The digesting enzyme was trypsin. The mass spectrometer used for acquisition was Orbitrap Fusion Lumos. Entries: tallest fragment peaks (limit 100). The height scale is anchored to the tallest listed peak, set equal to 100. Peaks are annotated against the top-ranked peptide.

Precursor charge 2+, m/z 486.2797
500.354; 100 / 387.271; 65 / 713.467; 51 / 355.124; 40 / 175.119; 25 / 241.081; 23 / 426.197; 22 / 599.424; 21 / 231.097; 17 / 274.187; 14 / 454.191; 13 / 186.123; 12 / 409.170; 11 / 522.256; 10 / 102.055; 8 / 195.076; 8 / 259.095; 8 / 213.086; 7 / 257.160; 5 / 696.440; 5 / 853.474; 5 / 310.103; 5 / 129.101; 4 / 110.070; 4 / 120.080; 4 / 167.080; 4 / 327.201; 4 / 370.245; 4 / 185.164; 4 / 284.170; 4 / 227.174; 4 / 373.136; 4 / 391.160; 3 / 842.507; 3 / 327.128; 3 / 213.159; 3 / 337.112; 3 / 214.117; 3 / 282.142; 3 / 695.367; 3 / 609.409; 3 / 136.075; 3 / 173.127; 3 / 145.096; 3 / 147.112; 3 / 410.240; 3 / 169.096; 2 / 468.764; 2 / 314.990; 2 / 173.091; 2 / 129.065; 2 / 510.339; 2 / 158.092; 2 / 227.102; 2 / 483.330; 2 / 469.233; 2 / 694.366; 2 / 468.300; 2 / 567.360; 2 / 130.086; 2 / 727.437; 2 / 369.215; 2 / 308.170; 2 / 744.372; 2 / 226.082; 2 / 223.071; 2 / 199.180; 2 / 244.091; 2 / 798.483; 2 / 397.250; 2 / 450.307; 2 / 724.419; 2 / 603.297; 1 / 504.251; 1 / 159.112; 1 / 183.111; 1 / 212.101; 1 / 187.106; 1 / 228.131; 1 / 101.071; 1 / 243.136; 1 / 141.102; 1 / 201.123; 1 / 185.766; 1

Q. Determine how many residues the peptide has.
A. Residues: 8.

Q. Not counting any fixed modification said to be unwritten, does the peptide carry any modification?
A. No.

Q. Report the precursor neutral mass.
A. 970.545 Da; that is (m/z − 1.00728) times 2.

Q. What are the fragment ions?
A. 500.354 y4, 387.271 y3, 713.467 y6, 355.124 b3-18, 175.119 y1, 241.081 b2-18, 599.424 y5, 231.097 a2, 274.187 y2, 454.191 b4-18, 186.123 NV-28 internal, 102.055 a1, 259.095 b2, 257.160 y2-17, 696.440 y6-17, 327.201 NVI internal, 370.245 y3-17, 185.164 VI-28 internal, 227.174 IL internal, 373.136 b3, 842.507 y7, 213.159 VI internal, 214.117 NV internal, 158.092 y1-17, 483.330 y4-17, 226.082 EN-18 internal, 199.180 IL-28 internal, 244.091 EN internal

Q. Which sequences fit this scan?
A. EENVILVR
Reliability: 99%

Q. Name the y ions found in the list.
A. y1, y2, y3, y4, y5, y6 and y7.

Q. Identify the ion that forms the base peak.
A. For m/z 500.354, the assignment is y4: the last 4 residues (ILVR), charge 1+.